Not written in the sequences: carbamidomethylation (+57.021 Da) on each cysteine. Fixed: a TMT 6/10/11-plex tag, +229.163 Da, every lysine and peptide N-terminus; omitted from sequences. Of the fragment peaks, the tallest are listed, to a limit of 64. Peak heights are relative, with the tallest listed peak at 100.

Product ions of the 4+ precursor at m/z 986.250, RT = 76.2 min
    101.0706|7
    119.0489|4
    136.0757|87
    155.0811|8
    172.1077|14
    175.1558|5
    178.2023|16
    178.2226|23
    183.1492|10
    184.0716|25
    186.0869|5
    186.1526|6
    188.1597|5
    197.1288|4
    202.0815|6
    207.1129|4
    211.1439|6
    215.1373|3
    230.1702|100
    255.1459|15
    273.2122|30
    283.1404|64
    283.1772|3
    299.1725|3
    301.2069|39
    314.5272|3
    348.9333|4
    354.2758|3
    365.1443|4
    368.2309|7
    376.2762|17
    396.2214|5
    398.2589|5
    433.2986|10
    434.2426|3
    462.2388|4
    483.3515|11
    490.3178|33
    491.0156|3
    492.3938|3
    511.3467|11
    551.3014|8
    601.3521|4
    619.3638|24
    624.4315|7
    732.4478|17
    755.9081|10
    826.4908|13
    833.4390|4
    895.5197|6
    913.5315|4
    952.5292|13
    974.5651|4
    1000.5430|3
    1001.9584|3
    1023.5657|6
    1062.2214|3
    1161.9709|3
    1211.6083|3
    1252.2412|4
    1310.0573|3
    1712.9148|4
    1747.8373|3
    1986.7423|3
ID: PILSDSSCKSAYPGQITSNM[+15.9949]FCAGYLEGGK
Confidence: possible, 50%
Lower-ranked matches: PILSDSSCKSAYP[+15.9949]GQITSNMFCAGYLEGGK (unlikely, 35%); anything else (unlikely, 15%)
Observed mass: 3940.971 Da
Explained peaks for the leading candidate:
y1 +K	376.28
y2 +G	433.30
y3 +G	490.32
y4 +E	619.36
y5 +L	732.45
y6 +Y	895.52
y7 +G	952.53
y8 +A	1023.57
y4-18	601.35
int PGQ	283.14
int GQI	299.17
immonium Q	101.07
immonium Y	136.08
cleaved tag	230.17

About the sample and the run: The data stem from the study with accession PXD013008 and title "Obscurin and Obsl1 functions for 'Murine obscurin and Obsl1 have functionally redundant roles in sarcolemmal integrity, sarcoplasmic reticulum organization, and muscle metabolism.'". Sampled organism(s): Mus musculus. The sample: run type: fraction series; material: tibialis anterior muscle. enzyme=trypsin. Which instrument and fragmentation? LTQ Orbitrap Elite and HCD.